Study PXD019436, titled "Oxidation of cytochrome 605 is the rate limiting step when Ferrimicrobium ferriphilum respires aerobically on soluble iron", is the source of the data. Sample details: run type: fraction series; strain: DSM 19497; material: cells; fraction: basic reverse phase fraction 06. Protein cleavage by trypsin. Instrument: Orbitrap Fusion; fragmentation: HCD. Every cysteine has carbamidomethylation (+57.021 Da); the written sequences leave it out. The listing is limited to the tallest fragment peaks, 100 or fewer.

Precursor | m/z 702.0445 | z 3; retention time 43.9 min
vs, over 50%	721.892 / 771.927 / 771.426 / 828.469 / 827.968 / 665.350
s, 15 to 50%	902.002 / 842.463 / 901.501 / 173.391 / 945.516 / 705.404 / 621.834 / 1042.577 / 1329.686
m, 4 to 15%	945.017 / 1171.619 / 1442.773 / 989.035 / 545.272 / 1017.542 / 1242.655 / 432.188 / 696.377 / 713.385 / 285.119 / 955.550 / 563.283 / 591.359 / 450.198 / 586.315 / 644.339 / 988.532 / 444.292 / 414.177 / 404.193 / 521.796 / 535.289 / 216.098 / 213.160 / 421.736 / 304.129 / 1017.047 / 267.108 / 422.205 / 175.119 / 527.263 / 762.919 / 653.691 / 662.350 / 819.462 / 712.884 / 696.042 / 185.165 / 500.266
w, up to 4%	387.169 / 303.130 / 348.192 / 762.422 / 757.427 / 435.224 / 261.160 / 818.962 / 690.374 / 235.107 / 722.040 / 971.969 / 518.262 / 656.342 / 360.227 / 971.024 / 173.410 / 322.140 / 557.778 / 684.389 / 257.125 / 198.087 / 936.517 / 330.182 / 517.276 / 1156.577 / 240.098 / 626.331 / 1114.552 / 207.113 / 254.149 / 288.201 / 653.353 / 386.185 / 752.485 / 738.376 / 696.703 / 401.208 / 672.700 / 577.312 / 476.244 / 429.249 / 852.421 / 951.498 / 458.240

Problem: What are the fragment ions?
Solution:
175.119 y(1)
288.201 y(2)
444.292 y(4)
591.359 y(5)
705.404 y(6)
842.463 y(7)
421.736 y(7)++
955.550 y(8)
1042.577 y(9)
521.796 y(9)++
1171.619 y(10)
586.315 y(10)++
1242.655 y(11)
621.834 y(11)++
1329.686 y(12)
665.350 y(12)++
1442.773 y(13)
721.892 y(13)++
771.426 y(14)++
827.968 y(15)++
901.501 y(16)++
945.017 y(17)++
988.532 y(18)++
1017.047 y(19)++
216.098 b(3)
303.130 b(4)
450.198 b(5)
563.283 b(6)
662.350 b(7)
577.312 y(10)-H2O++
656.342 y(12)-H2O++
712.884 y(13)-H2O++
762.422 y(14)-H2O++
762.919 y(14)-NH3++
818.962 y(15)-H2O++
819.462 y(15)-NH3++
198.087 b(3)-H2O
285.119 b(4)-H2O
432.188 b(5)-H2O
545.272 b(6)-H2O
644.339 b(7)-H2O
757.427 b(8)-H2O
422.205 a(5)
535.289 a(6)
696.042 prec-H2O+++
185.165 LV-CO internal
207.113 SF-CO internal
213.160 LV internal
235.107 SF internal
261.160 FL internal
304.129 SSF-H2O internal
322.140 SSF internal
330.182 SFL-H2O internal
348.192 SFL internal
360.227 FLV internal
435.224 SSFL internal
696.377 prec-H2O+++ isotope
771.927 y(14)++ isotope
828.469 y(15)++ isotope
902.002 y(16)++ isotope
945.516 y(17)++ isotope
989.035 y(18)++ isotope
1017.542 y(19)++ isotope

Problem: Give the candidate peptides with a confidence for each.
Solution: AGSSFLVLSAESLHNFGVLR (confident, 99%)